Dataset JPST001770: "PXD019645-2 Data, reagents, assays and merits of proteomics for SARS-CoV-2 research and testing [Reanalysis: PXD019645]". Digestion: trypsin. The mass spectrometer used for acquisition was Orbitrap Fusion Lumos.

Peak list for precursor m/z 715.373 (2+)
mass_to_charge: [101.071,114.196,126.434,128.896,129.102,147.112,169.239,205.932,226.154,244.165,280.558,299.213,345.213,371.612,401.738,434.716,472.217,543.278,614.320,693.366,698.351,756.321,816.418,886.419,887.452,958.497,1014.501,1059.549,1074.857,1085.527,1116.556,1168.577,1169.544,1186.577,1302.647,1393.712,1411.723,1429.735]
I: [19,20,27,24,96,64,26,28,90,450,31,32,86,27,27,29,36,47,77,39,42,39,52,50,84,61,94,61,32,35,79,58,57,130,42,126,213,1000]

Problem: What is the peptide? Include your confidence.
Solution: KGQGTAATGNQATPK
Confidence in the match: 0.99
Other candidates: none

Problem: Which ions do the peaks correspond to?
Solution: 101.07 imm. Q, 129.10 y1-H2O, 147.11 y1, 226.15 y2-H2O, 244.17 y2, 345.21 y3, 434.72 b10-H2O²⁺, 543.28 b12²⁺, 614.32 b7, 698.35 b8-NH3, 816.42 y8, 887.45 y9, 958.50 y10, 1014.50 b11, 1059.55 y11, 1085.53 b12, 1116.56 y12, 1168.58 b13-H2O, 1169.54 b13-NH3, 1186.58 b13, 1429.74 p

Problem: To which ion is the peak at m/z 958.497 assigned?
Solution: The ion at m/z 958.497 is y10, corresponding to the last 10 residues (AATGNQATPK), charge 1+.

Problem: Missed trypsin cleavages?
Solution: Missed cleavage count: 1; located after K1.

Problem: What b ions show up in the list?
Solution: b7, b11, b12 and b13.

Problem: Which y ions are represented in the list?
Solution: y1, y2, y3, y8, y9, y10, y11 and y12.